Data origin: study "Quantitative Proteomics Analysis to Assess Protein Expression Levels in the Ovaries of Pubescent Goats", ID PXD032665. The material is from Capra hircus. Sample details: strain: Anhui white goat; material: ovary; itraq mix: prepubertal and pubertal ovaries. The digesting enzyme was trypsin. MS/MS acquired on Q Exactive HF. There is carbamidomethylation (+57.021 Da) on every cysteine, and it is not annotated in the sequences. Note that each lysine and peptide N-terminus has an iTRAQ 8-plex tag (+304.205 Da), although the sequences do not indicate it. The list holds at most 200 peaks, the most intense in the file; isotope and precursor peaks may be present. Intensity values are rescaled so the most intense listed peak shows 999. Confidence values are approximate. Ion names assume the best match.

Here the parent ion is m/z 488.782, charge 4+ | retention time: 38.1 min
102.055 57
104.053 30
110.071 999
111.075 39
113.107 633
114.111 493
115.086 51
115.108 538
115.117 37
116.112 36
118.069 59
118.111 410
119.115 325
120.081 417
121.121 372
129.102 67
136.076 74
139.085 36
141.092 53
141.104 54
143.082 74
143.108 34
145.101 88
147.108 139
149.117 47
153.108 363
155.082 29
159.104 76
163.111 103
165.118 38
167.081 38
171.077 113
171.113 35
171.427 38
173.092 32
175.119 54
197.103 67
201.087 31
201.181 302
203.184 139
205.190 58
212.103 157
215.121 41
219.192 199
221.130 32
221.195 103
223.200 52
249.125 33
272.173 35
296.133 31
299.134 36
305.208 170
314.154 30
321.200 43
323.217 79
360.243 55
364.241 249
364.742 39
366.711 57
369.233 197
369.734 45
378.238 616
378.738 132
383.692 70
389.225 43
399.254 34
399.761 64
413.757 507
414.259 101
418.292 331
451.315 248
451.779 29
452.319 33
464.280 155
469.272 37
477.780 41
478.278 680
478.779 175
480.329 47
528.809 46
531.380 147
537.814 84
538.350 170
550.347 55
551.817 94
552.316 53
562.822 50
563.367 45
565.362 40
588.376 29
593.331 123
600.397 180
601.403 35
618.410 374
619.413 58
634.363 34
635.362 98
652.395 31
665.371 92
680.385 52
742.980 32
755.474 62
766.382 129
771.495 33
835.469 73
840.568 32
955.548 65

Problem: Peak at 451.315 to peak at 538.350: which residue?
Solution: Gap 87.035: serine (S), residue mass 87.032.

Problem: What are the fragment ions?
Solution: 110.071 -> imm(H); 478.278 -> b(6)++; 113.107 -> reporter ion; 378.238 -> b(4)++; 115.108 -> reporter ion; 413.757 -> b(5)++; 114.111 -> reporter ion; 118.111 -> reporter ion; 618.410 -> b(3); 121.121 -> reporter ion; 418.292 -> b(1); 119.115 -> reporter ion; 451.315 -> y(1); 369.233 -> b(4)-H2O++; 600.397 -> b(3)-H2O; 478.779 -> b(6)++ M+1; 538.350 -> y(2); 212.103 -> PN internal; 531.380 -> b(2); 378.738 -> b(4)++ M+1; 593.331 -> b(8)-H2O++; 414.259 -> b(5)++ M+1; 635.362 -> y(3)-NH3; 551.817 -> b(7)++; 955.548 -> b(6); 755.474 -> b(4); 619.413 -> b(3) M+1; 366.711 -> y(4)-NH3++; 102.055 -> imm(E); 552.316 -> b(7)++ M+1; 369.734 -> b(4)-H2O++ M+1; 111.075 -> imm(H) M+1; 115.117 -> reporter ion; 469.272 -> b(6)-H2O++; 116.112 -> reporter ion; 299.134 -> PNS internal; 601.403 -> b(3)-H2O M+1; 249.125 -> FT internal; 452.319 -> y(1) M+1; 173.092 -> AE-CO internal; 221.130 -> FT-CO internal; 652.395 -> y(3); 201.087 -> AE internal; 296.133 -> SHA internal

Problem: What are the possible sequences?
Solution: LLSHAEFTPNSK [confident, 99%]